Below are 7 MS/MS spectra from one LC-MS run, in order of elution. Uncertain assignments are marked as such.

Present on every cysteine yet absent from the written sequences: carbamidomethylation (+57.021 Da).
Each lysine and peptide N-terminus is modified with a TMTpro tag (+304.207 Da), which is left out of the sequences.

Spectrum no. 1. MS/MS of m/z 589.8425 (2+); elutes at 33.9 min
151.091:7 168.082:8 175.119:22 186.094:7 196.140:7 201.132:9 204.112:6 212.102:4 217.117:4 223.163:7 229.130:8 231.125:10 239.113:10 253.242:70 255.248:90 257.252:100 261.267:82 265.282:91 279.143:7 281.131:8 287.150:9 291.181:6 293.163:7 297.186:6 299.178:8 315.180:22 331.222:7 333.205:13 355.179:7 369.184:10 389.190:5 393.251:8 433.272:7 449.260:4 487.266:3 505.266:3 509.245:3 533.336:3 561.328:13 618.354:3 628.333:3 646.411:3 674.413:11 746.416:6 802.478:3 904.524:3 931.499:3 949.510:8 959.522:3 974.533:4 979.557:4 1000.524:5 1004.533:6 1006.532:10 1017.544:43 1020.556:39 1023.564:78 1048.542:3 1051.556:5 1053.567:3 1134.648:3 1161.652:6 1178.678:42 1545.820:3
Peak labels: 175.119 [y1], 433.272 [b1], 487.266 [y4-H2O], 505.266 [y4], 533.336 [a2], 561.328 [b2], 618.354 [y5], 646.411 [a3], 674.413 [b3], 746.416 [y6], 802.478 [b4], 1178.678 [prec]
Ranking:
- QQLQTTR (confidence 90%)
Modified residues: only the fixed ones
Mass error: -3.0 ppm
Intensity explained: 12%

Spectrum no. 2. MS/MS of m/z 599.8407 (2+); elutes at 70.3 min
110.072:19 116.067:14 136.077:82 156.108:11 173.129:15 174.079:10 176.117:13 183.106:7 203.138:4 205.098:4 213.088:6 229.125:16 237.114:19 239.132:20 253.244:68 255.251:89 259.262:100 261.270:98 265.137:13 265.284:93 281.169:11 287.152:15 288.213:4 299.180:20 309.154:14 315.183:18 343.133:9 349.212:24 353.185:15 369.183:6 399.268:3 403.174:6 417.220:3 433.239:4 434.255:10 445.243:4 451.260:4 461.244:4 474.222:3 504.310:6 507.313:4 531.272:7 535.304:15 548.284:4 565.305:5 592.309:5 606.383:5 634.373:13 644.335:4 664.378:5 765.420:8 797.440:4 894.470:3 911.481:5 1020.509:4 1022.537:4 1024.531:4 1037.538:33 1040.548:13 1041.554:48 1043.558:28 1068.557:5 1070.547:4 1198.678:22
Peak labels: 136.077 [Y immonium], 434.255 [b1], 507.313 [a2], 535.304 [b2], 548.284 [y4-NH3], 565.305 [y4], 606.383 [a3], 634.373 [b3], 664.378 [y5], 765.420 [y6], 797.440 [b4], 894.470 [b5-NH3], 911.481 [b5], 1198.678 [prec]
Ranking:
- ETVYNLR (confidence 90%)
Modified residues: only the fixed ones
Mass error: -0.8 ppm
Intensity explained: 16%

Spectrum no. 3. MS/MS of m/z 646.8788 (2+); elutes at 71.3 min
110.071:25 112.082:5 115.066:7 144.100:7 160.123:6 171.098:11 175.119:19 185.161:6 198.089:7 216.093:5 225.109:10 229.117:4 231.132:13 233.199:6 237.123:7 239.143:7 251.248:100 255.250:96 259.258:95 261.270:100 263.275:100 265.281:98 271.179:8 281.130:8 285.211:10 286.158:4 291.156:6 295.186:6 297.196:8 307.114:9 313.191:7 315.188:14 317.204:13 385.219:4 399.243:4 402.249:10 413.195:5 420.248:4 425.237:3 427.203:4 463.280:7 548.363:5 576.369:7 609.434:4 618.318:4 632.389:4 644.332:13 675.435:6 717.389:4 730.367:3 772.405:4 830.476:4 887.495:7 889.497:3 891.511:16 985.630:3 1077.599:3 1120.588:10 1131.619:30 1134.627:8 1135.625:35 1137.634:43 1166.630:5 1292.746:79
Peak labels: 175.119 [y1], 385.219 [y3-NH3], 402.249 [y3], 463.280 [b2], 576.369 [b3], 618.318 [y5], 675.435 [b4], 717.389 [y6], 830.476 [y7], 887.495 [y8], 891.511 [b6], 1292.746 [prec]
Ranking:
- TGLVTDVQR (confidence 90%)
Modified residues: only the fixed ones
Mass error: +0.8 ppm
Intensity explained: 14%

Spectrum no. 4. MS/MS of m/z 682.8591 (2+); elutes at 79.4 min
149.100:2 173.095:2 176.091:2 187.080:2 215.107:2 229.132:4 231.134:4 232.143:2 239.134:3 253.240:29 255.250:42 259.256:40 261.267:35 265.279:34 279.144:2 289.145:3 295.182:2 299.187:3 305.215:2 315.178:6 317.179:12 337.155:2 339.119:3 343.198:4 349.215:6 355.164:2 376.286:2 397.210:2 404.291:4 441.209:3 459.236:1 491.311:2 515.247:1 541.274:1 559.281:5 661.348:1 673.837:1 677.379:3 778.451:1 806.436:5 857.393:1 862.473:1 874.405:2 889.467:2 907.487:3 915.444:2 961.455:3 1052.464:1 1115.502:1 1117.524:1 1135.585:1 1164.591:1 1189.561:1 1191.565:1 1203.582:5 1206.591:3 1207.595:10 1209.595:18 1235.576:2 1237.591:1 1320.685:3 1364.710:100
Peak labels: 232.143 [y2], 305.215 [intact tag], 376.286 [a1], 441.209 [y4-NH3], 491.311 [b2], 541.274 [y5-H2O], 559.281 [y5], 806.436 [b4], 857.393 [y7-NH3], 874.405 [y7], 889.467 [b5-H2O], 907.487 [b5], 961.455 [y8], 1364.710 [prec]
Ranking:
- VSWETPEGR (confidence 90%)
Modified residues: only the fixed ones
Mass error: -1.5 ppm
Intensity explained: 29%

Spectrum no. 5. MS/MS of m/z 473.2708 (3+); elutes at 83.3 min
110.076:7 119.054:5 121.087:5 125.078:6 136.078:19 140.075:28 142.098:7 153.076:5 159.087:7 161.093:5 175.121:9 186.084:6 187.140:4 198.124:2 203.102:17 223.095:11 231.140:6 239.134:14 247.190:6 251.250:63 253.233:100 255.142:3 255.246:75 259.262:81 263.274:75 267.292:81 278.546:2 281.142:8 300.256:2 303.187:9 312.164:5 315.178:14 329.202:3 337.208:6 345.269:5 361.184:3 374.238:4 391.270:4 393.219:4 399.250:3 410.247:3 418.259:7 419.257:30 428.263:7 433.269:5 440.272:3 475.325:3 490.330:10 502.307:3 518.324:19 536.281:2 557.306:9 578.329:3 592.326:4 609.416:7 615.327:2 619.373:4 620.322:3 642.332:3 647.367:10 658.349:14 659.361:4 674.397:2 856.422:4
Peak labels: 175.121 [y1], 255.142 [y2-NH3], 312.164 [y3-NH3], 391.270 [a1], 419.257 [b1], 428.263 [y4], 490.330 [a2], 518.324 [b2], 557.306 [y5], 619.373 [a3], 647.367 [b3], 658.349 [y6]
Ranking:
- NVELTEVGPR (confidence 90%)
Modified residues: only the fixed ones
Mass error: +0.6 ppm
Intensity explained: 14%

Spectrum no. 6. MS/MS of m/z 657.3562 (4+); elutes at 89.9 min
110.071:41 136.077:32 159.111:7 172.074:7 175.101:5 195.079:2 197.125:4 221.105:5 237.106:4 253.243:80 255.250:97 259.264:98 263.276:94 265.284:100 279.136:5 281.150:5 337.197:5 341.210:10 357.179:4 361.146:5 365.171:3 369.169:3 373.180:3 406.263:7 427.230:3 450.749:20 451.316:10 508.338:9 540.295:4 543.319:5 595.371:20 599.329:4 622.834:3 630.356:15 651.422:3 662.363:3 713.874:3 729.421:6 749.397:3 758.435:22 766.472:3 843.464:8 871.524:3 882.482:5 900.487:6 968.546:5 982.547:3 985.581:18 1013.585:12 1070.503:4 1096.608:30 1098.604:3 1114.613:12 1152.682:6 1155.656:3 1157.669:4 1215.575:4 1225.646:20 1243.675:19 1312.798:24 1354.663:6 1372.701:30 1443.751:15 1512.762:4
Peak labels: 110.071 [H immonium], 136.077 [Y immonium], 406.263 [b1], 450.749 [b6++], 451.316 [y1], 508.338 [y2], 543.319 [b2], 595.371 [y3], 630.356 [b3], 713.874 [b11-NH3++], 729.421 [b4], 758.435 [y4], 843.464 [b5], 871.524 [y5], 882.482 [b6-H2O], 900.487 [b6], 985.581 [a7], 1013.585 [b7], 1096.608 [b8-H2O], 1114.613 [b8], 1225.646 [b9-H2O], 1243.675 [b9], 1372.701 [b10], 1443.751 [b11], 1512.762 [y11]
Ranking:
- THSVNGITEEANPTIYSGK (confidence 99%)
Modified residues: only the fixed ones
Mass error: +2.3 ppm
Intensity explained: 37%

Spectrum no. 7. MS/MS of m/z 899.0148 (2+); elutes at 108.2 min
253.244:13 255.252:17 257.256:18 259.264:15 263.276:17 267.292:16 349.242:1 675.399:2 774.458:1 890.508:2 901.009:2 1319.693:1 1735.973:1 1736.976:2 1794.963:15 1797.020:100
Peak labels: 675.399 [b3], 774.458 [b4], 890.508 [prec-NH3++], 1797.020 [prec]
Ranking:
- LQEVLSENEK (confidence 60%)
- none of these (confidence 40%)

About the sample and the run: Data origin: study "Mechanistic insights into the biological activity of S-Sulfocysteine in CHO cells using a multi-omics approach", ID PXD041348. The sample material stems from Cricetulus griseus. Sample conditions: run type: fraction series; strain: CHO-K1 GS; material: cells; extract: tryptic peptides, high pH reversed-phase fraction; fraction: fraction 2. Enzyme: trypsin. The peptides were measured on timsTOF Pro.